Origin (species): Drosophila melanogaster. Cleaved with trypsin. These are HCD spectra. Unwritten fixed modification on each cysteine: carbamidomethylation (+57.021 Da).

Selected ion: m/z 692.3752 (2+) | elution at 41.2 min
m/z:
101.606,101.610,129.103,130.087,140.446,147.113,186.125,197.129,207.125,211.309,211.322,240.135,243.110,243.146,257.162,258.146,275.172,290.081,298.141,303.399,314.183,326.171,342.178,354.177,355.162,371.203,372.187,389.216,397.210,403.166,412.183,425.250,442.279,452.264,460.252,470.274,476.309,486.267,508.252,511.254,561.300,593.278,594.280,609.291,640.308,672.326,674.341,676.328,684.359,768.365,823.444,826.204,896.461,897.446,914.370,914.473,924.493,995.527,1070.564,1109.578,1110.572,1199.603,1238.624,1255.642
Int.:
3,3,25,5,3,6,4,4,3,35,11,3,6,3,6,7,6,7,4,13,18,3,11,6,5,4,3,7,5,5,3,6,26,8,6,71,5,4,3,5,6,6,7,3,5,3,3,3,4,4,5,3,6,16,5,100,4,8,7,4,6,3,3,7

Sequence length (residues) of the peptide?
The peptide is 15 residues long.

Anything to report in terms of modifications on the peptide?
Modifications to report: none.

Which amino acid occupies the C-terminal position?
That is lysine (K).

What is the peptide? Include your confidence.
KGGAGVPGAQTANQK - 99%

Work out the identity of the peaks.
y1-H2O (129.103), y1-NH3 (130.087), y1 (147.113), b2 (186.125), int VP (197.129), int NQ (243.110), b3 (243.146), y2-H2O (257.162), y2-NH3 (258.146), y2 (275.172), b4 (314.183), b5-NH3 (354.177), b5 (371.203), y3-NH3 (372.187), y3 (389.216), a6 (442.279), b6-H2O (452.264), y4 (460.252), b6 (470.274), y5 (561.300), y6-NH3 (672.326), b10 (823.444), y9-H2O (896.461), y9-NH3 (897.446), y9 (914.473), b11 (924.493), b12 (995.527), y11 (1070.564), b13 (1109.578), y14-NH3 (1238.624), y14 (1255.642)

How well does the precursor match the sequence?
Computed m/z 692.3706, giving +6.7 ppm error.

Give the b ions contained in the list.
b2, b3, b4, b5, b6, b10, b11, b12 and b13.

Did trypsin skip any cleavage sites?
The sequence shows 1: after K1.

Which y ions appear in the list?
y1, y2, y3, y4, y5, y9, y11 and y14.